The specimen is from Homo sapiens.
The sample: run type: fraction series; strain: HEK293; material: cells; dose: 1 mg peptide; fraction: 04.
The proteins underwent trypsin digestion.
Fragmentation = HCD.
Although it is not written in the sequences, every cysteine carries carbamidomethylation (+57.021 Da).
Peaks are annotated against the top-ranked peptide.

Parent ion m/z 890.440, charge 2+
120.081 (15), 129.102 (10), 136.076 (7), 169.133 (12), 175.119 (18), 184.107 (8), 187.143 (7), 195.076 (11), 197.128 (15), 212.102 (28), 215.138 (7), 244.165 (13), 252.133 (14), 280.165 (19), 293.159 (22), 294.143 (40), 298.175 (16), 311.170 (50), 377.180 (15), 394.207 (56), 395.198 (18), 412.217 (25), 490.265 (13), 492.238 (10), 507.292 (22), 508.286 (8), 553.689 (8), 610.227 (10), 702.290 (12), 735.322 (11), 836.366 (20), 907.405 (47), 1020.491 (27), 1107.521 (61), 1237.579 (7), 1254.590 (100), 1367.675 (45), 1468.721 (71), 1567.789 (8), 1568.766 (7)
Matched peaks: {"y1": 175.119, "y3": 492.238, "y5": 735.322, "y6": 836.366, "y7": 907.405, "y8": 1020.491, "y9": 1107.521, "y10": 1254.590, "y11": 1367.675, "y12": 1468.721, "y13": 1567.789, "b2": 212.102, "b3": 311.170, "b4": 412.217, "b2-NH3": 195.076, "b3-H2O": 293.159, "b3-NH3": 294.143, "b4-H2O": 394.207, "b5-H2O": 507.292, "a2": 184.107, "int(PV-CO)": 169.133, "int(TI-CO)": 187.143, "int(PV)": 197.128, "int(TI)": 215.138, "int(PVT-H2O)": 280.165, "int(PVT)": 298.175, "F immonium": 120.081}
Best hit: NPVTIFSLATNEMWR isolated at M+1 (very likely)
Mods: none
Chemical formula: C80H123N21O23S
Calculated monoisotopic mass: 1777.8821 Da
Bonds covered: 11 of 14
Protein's organism: Homo sapiens
Precursor neutral mass: 1778.865 Da (M+1 peak)
Residues the ladder does not order: N1-P2, N11-E12, M13-W14